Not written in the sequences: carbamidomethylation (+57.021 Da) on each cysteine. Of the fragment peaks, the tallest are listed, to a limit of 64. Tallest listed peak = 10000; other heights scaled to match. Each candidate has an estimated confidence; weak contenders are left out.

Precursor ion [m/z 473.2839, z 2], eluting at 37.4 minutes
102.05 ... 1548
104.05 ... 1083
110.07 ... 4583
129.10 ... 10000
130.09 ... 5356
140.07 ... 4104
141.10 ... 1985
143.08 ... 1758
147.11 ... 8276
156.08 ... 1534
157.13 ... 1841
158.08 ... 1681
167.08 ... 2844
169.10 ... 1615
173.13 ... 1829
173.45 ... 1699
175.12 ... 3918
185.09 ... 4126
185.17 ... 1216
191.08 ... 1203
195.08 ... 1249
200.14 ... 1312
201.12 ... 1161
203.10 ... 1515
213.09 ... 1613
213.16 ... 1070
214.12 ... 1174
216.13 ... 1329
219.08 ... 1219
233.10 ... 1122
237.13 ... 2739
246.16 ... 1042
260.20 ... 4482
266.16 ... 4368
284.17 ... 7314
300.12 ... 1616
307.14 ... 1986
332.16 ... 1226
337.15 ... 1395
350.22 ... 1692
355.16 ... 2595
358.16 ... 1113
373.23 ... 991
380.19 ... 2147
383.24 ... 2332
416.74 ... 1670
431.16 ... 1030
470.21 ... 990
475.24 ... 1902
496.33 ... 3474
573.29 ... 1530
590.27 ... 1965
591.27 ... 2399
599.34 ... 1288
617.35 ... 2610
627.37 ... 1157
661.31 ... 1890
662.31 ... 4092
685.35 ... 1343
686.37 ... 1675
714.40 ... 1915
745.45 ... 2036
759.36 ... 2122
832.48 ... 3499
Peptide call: LSKEEVIK
Estimated confidence: about even, 50%
Other possibilities: ISKEEVIK (about even, 50%)
The I/L forms fit the peaks equally well.
Explained peaks for the leading candidate: 147.11 = y1 +K, 260.20 = y2 +I, 617.35 = y5 +EEV, 745.45 = y6 +K, 373.23 = y6 2+, 832.48 = y7 +S, 416.74 = y7 2+, 201.12 = b2 +LS, 686.37 = b6, 129.10 = y1-H2O, 130.09 = y1-NH3, 599.34 = y5-H2O, 173.13 = a2, 358.16 = EEV internal, 102.05 = imm. E
Likely interfering peptide: ETSMLVHK (2+, m/z 472.75): 284.17 = y2, 383.24 = y3, 496.33 = y4, 627.37 = y5, 714.40 = y6

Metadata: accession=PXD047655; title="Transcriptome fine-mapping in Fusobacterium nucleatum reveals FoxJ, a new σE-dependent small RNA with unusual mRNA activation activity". This one is from Fusobacterium nucleatum subsp. nucleatum ATCC 23726. Experimental condition: strain: ATCC 23726; material: cells; genome: NZ_CP028109.1. The protein sample was treated with trypsin for digestion. Data were collected with HCD fragmentation on Orbitrap Fusion.